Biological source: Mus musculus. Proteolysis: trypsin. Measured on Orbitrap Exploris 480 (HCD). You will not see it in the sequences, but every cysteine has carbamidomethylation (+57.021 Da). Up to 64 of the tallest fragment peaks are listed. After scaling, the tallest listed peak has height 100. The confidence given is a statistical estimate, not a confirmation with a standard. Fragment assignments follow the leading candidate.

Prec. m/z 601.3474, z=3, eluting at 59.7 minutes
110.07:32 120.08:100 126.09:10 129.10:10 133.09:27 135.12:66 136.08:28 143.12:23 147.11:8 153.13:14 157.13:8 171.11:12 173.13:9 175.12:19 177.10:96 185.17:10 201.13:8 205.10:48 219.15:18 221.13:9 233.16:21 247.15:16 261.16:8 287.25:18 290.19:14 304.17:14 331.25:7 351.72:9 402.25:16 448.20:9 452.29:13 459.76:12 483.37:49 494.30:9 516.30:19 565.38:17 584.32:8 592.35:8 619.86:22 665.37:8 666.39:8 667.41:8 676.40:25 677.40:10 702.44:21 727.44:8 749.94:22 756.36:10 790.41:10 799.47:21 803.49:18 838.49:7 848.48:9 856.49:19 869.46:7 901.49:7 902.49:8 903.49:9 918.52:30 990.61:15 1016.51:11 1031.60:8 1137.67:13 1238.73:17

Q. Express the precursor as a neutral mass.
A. 1801.020 Da, obtained as 3 × (m/z − 1.00728).

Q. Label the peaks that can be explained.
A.
153.13	y_1 +K[Label:13C(6)]
287.25	y_2 +K[Label:13C(6)]
483.37	y_4 +PV
727.44	y_6 +ED
856.49	y_7 +E
990.61	y_8 +K[Label:13C(6)]
1137.67	y_9 +F
1238.73	y_10 +T
619.86	y_10++
676.40	y_11++ +I
749.94	y_12++ +F
799.47	y_13++ +V
205.10	b_2 +GF
304.17	b_3 +V
665.37	b_6 +FIT
135.12	y_1-H2O
838.49	y_7-H2O
667.41	y_11-H2O++
177.10	a_2
219.15	int(FV-CO)
233.16	int(FI-CO)
247.15	int(FV)
261.16	int(FI)
331.25	int(PVK[Label:13C(6)])
120.08	imm(F)

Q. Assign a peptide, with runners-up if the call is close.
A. GFVFITFK[Label:13C(6)]EEDPVK[Label:13C(6)]K[Label:13C(6)]
Conf.: 99%

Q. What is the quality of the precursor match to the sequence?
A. The calculated value is m/z 601.3459, and the resulting error is +2.4 ppm.

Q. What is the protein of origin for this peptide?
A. Heterogeneous nuclear ribonucleoprotein A/B (Hnrnpab, Q99020), residues 201 to 215.

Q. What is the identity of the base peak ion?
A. Peak at m/z 120.08, assigned imm(F): the immonium ion of phenylalanine.

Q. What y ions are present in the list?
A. y1, y2, y4, y6, y7, y8, y9, y10, y11, y12 and y13.